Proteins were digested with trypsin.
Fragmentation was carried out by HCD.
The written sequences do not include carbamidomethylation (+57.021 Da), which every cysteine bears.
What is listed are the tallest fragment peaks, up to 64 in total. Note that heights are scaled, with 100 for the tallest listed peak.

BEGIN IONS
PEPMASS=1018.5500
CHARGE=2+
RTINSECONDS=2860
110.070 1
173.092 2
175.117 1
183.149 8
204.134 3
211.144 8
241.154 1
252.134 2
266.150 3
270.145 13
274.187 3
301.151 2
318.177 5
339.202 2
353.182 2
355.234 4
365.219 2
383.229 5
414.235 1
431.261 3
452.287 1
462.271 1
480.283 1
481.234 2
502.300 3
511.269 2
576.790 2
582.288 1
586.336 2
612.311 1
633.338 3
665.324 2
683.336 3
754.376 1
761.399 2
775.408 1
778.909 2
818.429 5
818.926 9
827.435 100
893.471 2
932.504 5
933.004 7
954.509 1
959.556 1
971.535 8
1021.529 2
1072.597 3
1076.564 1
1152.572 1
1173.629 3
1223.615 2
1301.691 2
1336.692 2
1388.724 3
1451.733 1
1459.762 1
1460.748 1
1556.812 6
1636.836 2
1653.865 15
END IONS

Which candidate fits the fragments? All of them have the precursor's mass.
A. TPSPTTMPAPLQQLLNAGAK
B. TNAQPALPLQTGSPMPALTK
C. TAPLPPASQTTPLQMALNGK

C

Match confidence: 99%
Fragment matches: y2 (204.134) | y3 (318.177) | y4 (431.261) | y5 (502.300) | y6 (633.338) | y7 (761.399) | y9 (971.535) | y11 (1173.629) | y12 (1301.691) | y13 (1388.724) | y14 (1459.762) | y15 (1556.812) | y15^2 (778.909) | y16 (1653.865) | y16^2 (827.435) | y18^2 (932.504) | b2 (173.092) | b3 (270.145) | b4 (383.229) | b5 (480.283) | y3-NH3 (301.151) | y4-NH3 (414.235) | y9-NH3 (954.509) | y16-NH3 (1636.836) | y16-H2O^2 (818.429) | y16-NH3^2 (818.926) | b3-H2O (252.134) | b4-H2O (365.219) | b5-H2O (462.271) | a4 (355.234) | a5 (452.287) | int PL-CO (183.149) | int PL (211.144) | int PPA (266.150) | int PLQ (339.202) | int PPAS (353.182) | int PPASQT (582.288) | y18^2 M+1 (933.004)